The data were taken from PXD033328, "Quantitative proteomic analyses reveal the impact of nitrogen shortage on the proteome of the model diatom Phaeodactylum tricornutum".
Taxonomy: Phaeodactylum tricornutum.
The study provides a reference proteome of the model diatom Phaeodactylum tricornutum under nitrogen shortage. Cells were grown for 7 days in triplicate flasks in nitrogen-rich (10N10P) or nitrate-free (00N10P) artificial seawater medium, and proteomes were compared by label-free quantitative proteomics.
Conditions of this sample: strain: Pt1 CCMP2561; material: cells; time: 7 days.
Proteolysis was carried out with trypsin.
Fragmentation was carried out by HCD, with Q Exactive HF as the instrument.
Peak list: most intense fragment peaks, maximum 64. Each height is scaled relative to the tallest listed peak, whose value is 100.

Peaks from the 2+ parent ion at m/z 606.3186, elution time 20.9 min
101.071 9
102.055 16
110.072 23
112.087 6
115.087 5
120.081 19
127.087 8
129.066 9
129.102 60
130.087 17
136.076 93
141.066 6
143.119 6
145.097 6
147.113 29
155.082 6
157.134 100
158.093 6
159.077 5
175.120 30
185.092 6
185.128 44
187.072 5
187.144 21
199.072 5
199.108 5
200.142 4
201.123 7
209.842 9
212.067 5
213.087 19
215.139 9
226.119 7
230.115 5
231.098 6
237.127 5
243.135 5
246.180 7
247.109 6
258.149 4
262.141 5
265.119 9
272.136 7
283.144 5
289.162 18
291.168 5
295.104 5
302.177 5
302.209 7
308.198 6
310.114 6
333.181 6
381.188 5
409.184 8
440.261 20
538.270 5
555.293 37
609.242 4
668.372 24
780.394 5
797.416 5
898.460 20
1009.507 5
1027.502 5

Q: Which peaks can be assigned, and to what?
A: Imm-E (102.06); Imm-H (110.07); y1-18 (129.10); y1-17 (130.09); y1 (147.11); a2 (157.13); b2 (185.13); y2 (246.18); int(N[Deamidated]GH) (310.11); int(N[Deamidated]GHV) (409.18); y4 (440.26); y5 (555.29); y6 (668.37); y7-17 (780.39); y7 (797.42); y8 (898.46); y9 (1027.50)

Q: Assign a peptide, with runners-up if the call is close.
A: ALETELN[Deamidated]GHVK (firm)

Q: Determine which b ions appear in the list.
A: b2.

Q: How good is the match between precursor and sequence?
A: The calculated m/z equals 606.3170; accordingly, the error equals +2.7 ppm.

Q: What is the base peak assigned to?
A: The ion a2 accounts for m/z 157.134: the first 2 residues (AL), charge 1+, minus CO.

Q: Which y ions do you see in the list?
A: y1, y2, y4, y5, y6, y7, y8 and y9.